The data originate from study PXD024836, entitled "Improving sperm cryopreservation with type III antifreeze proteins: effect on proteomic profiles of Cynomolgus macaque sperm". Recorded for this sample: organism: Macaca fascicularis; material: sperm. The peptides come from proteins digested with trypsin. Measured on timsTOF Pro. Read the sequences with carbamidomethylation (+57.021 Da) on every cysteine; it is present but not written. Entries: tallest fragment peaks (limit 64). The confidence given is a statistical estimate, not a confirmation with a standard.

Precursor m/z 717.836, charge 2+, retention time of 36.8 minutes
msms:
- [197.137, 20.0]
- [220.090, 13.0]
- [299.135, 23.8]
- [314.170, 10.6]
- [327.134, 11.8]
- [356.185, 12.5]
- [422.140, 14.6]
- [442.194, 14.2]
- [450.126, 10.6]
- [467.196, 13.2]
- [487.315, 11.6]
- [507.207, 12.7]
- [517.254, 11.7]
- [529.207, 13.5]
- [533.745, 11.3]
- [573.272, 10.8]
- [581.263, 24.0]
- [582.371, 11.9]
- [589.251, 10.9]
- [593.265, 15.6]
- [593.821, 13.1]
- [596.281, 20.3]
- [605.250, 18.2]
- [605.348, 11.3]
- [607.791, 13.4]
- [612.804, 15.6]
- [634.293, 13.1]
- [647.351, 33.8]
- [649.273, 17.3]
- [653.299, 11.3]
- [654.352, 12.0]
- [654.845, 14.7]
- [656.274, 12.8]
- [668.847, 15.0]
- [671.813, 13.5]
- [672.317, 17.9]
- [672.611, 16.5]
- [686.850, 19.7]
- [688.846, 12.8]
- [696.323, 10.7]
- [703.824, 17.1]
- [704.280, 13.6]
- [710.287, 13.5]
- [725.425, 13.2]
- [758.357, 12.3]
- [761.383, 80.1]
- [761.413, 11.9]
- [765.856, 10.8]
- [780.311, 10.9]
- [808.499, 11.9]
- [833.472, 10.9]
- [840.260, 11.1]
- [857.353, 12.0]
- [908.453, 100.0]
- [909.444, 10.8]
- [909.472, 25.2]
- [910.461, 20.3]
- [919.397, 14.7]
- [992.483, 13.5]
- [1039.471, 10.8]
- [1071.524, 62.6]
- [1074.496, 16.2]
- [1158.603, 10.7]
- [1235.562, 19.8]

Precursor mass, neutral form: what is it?
1433.657 Da; that is (m/z − 1.00728) times 2.

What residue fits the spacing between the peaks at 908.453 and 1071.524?
With a residue mass of 163.063, tyrosine (Y) matches the gap of 163.071.

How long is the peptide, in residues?
Its length is 11 residues.

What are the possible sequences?
#1 AEYYFNCVIQK - 99%

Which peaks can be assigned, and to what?
487.315 -> y4 | 647.351 -> y5 | 761.383 -> y6 | 908.453 -> y7 | 1071.524 -> y8 | 656.274 -> b5-H2O

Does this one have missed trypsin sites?
None were missed.

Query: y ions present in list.
y4, y5, y6, y7 and y8.

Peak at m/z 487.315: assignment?
m/z 487.315 = y4; the last 4 residues (VIQK), charge 1+.